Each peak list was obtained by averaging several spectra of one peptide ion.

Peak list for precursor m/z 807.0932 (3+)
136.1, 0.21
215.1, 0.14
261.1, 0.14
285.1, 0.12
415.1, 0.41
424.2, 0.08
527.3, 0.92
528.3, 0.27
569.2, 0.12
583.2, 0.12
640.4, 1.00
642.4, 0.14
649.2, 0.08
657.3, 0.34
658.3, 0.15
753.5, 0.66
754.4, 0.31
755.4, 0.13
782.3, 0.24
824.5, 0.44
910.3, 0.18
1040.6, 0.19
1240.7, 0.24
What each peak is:
ion	m/z
y5	527.3
y6	640.4
y7	753.5
y8	824.5
y14	1240.7
b7	782.3
b9	910.3
y13-H2O 2+	583.2
b2-H2O	261.1
Imm-Y	136.1
y5 13C	528.3
y7 13C	754.4
Sequence: YDSGM(+15.99)LVGAVGLGGSGGTALIAPALR
Confidence: high
Elemental formula: C105H175N29O34S | Theoretical neutral mass: 2418.2577 Da | Matched intensity: 71% | Cleavages seen: 7 of 25

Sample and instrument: Organism of origin: Zea mays. The spectra were recorded with HCD fragmentation. The fragment scans are low resolution (about ±0.5 m/z).